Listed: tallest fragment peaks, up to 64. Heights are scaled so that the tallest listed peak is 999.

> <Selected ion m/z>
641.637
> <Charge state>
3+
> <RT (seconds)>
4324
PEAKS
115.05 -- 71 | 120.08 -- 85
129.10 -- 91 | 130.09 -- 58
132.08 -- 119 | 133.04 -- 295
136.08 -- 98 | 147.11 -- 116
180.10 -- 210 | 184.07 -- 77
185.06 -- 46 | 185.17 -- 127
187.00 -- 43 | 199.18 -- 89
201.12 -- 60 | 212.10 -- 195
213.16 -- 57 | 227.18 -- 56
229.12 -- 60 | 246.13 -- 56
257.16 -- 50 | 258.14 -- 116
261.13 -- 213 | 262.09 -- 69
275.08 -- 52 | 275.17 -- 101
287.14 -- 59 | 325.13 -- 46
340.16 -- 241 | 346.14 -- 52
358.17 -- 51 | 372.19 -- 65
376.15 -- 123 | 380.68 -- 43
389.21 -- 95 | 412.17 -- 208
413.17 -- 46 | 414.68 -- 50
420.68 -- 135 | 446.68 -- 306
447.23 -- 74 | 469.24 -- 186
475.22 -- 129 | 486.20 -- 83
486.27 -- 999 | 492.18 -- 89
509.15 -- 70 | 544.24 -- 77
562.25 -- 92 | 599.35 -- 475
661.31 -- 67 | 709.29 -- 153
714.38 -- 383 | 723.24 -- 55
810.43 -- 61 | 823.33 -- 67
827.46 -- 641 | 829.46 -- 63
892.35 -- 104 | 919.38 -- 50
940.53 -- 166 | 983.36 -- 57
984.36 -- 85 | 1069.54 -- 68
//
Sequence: IM(ox)DVSM(ox)NC(cam)ILDLPNQK
Confidence: 99%
Modified residues: oxidation on M2, oxidation on M6 and carbamidomethylation on C8 | Formula: C79H135N21O28S3 | Monoisotopic mass: 1921.8948 Da | Backbone bonds with an ion: 14 of 15 | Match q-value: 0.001 | Observed mass: 1921.889 Da | Order taken from the database: I1-M2
Identified fragments: 129.10 = y1-H2O | 130.09 = y1-NH3 | 133.04 = imm C(cam) | 147.11 = y1 | 199.18 = internal IL-CO | 201.12 = internal LD-CO | 212.10 = internal PN | 227.18 = internal IL | 229.12 = internal LD | 257.16 = y2-H2O | 258.14 = y2-NH3 | 261.13 = b2 | 262.09 = internal M(ox)N | 275.08 = internal NC(cam) | 275.17 = y2 | 340.16 = internal PNQ | 372.19 = y3-NH3 | 376.15 = b3 | 389.21 = y3 | 469.24 = y4-NH3 | 475.22 = b4 | 486.27 = y4 | 509.15 = internal SM(ox)NC(cam) | 544.24 = b5-H2O | 562.25 = b5 | 599.35 = y5 | 709.29 = b6 | 714.38 = y6 | 810.43 = y7-NH3 | 823.33 = b7 | 827.46 = y7 | 940.53 = y8 | 983.36 = b8

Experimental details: The study's record names Physcomitrium patens and Arabidopsis thaliana. The digesting enzyme was trypsin. Mass spectrometer: Q Exactive.